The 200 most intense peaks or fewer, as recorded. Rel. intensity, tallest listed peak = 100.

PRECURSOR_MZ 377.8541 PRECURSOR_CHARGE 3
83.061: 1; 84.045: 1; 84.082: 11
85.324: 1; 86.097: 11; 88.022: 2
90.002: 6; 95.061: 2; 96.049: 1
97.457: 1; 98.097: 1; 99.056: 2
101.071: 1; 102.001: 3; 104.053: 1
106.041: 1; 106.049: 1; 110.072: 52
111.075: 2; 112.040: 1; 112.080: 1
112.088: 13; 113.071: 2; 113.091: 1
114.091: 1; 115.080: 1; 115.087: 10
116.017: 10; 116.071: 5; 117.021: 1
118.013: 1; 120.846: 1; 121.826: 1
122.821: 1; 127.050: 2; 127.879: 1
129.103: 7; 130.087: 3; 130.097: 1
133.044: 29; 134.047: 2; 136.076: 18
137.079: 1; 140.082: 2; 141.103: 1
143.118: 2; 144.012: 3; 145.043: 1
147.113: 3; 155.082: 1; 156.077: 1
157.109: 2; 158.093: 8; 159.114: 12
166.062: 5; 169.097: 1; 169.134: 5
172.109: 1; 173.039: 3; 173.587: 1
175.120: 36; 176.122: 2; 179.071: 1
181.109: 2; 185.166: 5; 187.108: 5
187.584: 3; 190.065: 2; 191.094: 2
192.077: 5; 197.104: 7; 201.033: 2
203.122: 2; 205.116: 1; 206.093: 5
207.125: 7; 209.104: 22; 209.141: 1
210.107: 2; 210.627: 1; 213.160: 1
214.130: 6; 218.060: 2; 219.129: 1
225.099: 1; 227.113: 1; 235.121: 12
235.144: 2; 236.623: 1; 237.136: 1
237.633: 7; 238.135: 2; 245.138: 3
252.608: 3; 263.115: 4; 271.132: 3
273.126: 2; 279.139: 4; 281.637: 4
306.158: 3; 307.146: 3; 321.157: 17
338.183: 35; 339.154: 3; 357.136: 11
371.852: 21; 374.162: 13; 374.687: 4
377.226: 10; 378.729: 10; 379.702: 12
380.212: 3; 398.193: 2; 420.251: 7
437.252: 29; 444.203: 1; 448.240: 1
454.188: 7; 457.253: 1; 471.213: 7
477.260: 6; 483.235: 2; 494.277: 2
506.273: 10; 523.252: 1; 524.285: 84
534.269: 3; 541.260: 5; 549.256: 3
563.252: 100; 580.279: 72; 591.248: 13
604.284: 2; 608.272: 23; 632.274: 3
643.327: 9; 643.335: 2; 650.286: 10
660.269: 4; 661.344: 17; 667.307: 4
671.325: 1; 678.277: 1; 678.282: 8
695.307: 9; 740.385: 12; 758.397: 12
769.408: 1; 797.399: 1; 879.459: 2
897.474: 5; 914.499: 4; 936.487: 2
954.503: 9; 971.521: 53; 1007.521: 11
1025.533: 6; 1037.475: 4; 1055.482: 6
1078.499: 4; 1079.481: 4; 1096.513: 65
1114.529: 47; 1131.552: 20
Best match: C[Carbamidomethyl]GRPHSVYR (confidence 99%)
Modifications: carbamidomethylation on C1 | Monoisotopic mass: 1130.5403 Da | Mass error: +0.1 ppm | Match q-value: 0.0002 | Protein: Small ribosomal subunit protein uS14 (rpsZ, A0ABY3Z453) | Species: Streptomyces rimosus
Peak identities: y4 = 524.285, a5 = 580.279, y8 = 971.521, imm(H) = 110.072, y1 = 175.120, y2 = 338.183, a1 = 133.044, y3 = 437.252, b5 = 608.272, p-H2O+++ = 371.852, p = 1131.552, imm(Y) = 136.076, y2-NH3 = 321.157, y5 = 661.344, b5-NH3 = 591.248, b3 = 374.162, imm(R-NH3) = 112.088, int PH = 235.121, int SV-CO = 159.114, y6 = 758.397, y6++ = 379.702, y6-H2O = 740.385, b3-NH3 = 357.136, y4-H2O = 506.273, y8-NH3 = 954.503, b6 = 695.307, y5-H2O = 643.327, b6-NH3 = 678.282, y1-NH3 = 158.093, b4-NH3 = 454.188, int HS-CO = 197.104, int PH-CO = 207.125, b4 = 471.213, int GR = 214.130, y8-H2O++ = 477.260, int SV = 187.108, y7-NH3 = 897.474, y7 = 914.499, a6 = 667.307, b6-H2O++ = 339.154, b3++ = 187.584, y1-H2O = 157.109, imm(H) isotope = 111.075, b2 = 218.060, a2 = 190.065, y1 isotope = 176.122, a1 isotope = 134.047, int GRPH = 448.240, imm(Y) isotope = 137.079, int HS = 225.099, b3-NH3++ = 179.071, int SV-H2O = 169.097, y3++ = 219.129, imm(R-NH3) isotope = 113.091, imm(H) 2nd isotope = 112.080

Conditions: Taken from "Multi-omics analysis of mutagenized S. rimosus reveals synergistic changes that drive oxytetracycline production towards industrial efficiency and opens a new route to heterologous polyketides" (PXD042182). The specimen is from Streptomyces rimosus subsp. rimosus. Experimental condition: material: cells. Enzyme used for proteolysis: trypsin. What were the spectra measured on? Q Exactive HF. Note that fragments of known charge are reported as if singly charged.